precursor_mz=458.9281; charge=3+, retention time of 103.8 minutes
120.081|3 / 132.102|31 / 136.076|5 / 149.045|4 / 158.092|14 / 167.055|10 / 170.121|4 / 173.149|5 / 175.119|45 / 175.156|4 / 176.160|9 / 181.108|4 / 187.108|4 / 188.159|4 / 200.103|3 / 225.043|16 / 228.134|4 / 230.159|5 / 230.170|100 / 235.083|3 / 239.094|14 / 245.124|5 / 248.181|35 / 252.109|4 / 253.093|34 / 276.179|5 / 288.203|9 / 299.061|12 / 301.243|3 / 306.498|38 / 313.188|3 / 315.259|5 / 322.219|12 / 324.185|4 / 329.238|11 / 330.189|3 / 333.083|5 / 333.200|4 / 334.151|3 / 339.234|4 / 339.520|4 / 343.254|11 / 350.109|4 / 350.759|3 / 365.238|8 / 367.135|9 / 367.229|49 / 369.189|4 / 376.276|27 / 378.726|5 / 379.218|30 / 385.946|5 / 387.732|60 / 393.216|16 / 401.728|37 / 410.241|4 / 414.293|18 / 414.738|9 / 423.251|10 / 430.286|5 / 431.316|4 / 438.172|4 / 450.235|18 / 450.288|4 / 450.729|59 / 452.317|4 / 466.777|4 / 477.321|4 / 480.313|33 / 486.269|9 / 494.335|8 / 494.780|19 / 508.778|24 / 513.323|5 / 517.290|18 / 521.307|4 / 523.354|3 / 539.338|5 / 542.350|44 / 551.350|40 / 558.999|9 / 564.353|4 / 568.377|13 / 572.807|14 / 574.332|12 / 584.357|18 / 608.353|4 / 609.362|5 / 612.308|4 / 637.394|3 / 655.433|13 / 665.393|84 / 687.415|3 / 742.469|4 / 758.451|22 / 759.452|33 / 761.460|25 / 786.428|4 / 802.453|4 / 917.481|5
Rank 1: (+229.16)-HLANHDVQVI
P(correct): 99%
Other contenders: none found
Modified residues: a TMT 6/10/11-plex tag on the N-terminus; Elemental formula: C58[13C]4H100N17[15N]O17; Calculated mass: 1373.7618 Da; Precursor error: +0.5 ppm; Backbone bonds with an ion: 9 of 9; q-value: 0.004; Protein: Enhancer of mRNA-decapping protein 3 (EDC3, Q96F86); Protein positions: 356-365; Organism: Homo sapiens; Measured neutral mass: 1373.762 Da; Specificity: one end was not made by the enzyme; Residues the ladder does not order: none
Fragment annotation: 132.102 y1, 230.170 whole tag, 276.179 b3^2, 333.200 b4^2, 339.234 a1, 367.135 internal NHD, 367.229 b1, 393.216 b5-17^2, 401.728 b5^2, 438.172 internal ANHD, 450.235 b6-18^2, 450.729 b6-17^2, 452.317 a2, 480.313 b2, 508.778 b7^2, 523.354 a3, 551.350 b3, 572.807 b8^2, 637.394 a4, 665.393 b4, 802.453 b5, 917.481 b6

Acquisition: Derived from Homo sapiens. Conditions of this sample: material: lung tissue; clinical group: never-smoker lung adenocarcinoma without EGFR or ALK alteration; extract: tryptic peptides, high-pH reversed-phase fraction, global proteome; fraction: 8. The proteins were cleaved with trypsin. The mass spectrometer used was Q Exactive, with HCD as the fragmentation method.